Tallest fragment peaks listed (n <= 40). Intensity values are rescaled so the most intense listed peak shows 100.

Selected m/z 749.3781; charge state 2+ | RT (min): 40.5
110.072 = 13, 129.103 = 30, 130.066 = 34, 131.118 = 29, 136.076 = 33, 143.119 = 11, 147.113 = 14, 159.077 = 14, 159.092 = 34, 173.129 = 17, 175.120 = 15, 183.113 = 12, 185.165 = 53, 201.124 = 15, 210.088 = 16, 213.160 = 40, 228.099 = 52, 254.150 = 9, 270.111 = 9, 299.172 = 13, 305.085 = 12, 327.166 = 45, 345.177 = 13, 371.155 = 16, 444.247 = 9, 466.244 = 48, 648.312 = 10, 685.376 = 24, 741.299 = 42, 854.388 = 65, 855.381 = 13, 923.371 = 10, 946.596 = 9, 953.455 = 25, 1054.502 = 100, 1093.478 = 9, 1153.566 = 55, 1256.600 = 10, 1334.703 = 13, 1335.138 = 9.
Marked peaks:
136.076	Imm-Y
173.129	int. TV-CO
175.120	y1
183.113	int. TV-H2O
185.165	int. VL-CO
201.124	int. TV
213.160	int. VL
228.099	b3-H2O
327.166	b4-H2O
345.177	b4
444.247	b5
466.244	y4
741.299	y6
854.388	y7
953.455	y8
1054.502	y9
1153.566	y10
Likeliest peptide: GSTVVTVLC(cam)DGAYR
Reliability: near certain, 99%
Other possibilities: none close
PTMs: carbamidomethylation on C9 | Elemental formula: C63H104N18O22S | Matched intensity: 64% | Bond coverage: 7 of 13 | Protein: Cysteine synthase 1 (SMACR_02214, A0A8S8ZU07) | Protein positions: 394-407 | Protein's organism: Sordaria macrospora | Observed mass: 1496.742 Da | Order taken from the database: G1-V4, C9-D10, G11-Y13

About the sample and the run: The sample derives from Sordaria macrospora. Sample conditions: genotype: wild type; medium: SWG medium. Protein cleavage by trypsin. Fragment spectra were generated by HCD and measured on Q Exactive HF.